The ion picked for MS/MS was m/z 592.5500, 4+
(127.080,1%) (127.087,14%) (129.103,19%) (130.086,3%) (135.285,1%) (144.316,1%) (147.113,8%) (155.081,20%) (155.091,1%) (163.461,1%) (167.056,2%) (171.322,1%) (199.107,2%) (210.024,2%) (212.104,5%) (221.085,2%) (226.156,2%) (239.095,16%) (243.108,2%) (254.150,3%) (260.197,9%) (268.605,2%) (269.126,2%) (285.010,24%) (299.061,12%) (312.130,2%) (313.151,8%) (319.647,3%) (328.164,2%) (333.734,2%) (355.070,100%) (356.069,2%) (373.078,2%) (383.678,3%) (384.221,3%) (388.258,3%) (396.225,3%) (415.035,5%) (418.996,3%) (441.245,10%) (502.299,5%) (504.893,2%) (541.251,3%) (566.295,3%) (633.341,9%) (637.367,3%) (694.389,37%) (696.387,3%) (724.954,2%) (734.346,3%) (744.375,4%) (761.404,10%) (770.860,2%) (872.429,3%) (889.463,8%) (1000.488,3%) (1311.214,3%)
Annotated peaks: a2 (127.09); y1-H2O (129.10); y1-NH3 (130.09); y1 (147.11); b2 (155.08); internal GGP (212.10); a3 (226.16); b3 (254.15); y2 (260.20); internal GGPG (269.13); internal PTGG (313.15); y3 (388.26); b9(2+) (396.23); y4 (502.30); y5 (633.34); b7 (637.37); b8 (694.39); y6-NH3 (744.38); y6 (761.40); y7-NH3 (872.43); y7 (889.46); y8-NH3 (1000.49)
Ranked matches:
1) GPVKPTGGPGGGGTQ(deam)TQQQMNQLK	toss-up
2) GPVKPTGGPGGGGTQTQQQMNQLK isolated at M+1	long shot
3) GPVKPTGGPGGGGTQTQ(deam)QQMNQLK	long shot
Source protein: Probable ATP-dependent RNA helicase DDX6 (DDX6, P26196)
Location: 23-46
Protein's organism: Homo sapiens

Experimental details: Sampled organism(s): Homo sapiens. enzyme=trypsin. Note that fragmentation was by HCD.